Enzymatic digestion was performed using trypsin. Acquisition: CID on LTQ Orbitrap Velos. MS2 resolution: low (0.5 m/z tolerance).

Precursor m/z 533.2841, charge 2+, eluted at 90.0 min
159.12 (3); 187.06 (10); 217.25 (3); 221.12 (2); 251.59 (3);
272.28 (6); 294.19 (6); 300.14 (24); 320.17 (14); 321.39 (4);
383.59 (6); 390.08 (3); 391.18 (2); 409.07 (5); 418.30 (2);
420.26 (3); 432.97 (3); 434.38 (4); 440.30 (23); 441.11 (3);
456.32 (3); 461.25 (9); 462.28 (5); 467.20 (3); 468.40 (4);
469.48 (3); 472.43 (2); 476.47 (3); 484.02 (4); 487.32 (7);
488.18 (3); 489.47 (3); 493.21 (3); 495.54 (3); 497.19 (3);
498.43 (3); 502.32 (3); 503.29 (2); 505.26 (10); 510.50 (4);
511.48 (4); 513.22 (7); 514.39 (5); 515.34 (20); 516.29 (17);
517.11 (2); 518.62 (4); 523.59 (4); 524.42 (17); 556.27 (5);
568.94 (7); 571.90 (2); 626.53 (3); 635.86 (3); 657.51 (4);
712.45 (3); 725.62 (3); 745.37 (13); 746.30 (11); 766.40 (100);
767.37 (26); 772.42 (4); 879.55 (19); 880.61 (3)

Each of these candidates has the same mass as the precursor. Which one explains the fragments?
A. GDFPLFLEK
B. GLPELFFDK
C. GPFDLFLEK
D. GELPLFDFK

D, that is, GELPLFDFK. Matched b and y fragment ions: 3 for A, 5 for B, 2 for C and 13 for D.

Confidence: high
Peaks accounted for:
m/z 159.12: a(2)
m/z 187.06: b(2)
m/z 294.19: y(2)
m/z 300.14: b(3)
m/z 440.30: y(7)^2
m/z 505.26: y(8)^2
m/z 524.42: p-H2O^2
m/z 556.27: y(4)
m/z 766.40: y(6)
m/z 767.37: y(6) isotope
m/z 772.42: b(7)
m/z 879.55: y(7)
m/z 880.61: y(7) isotope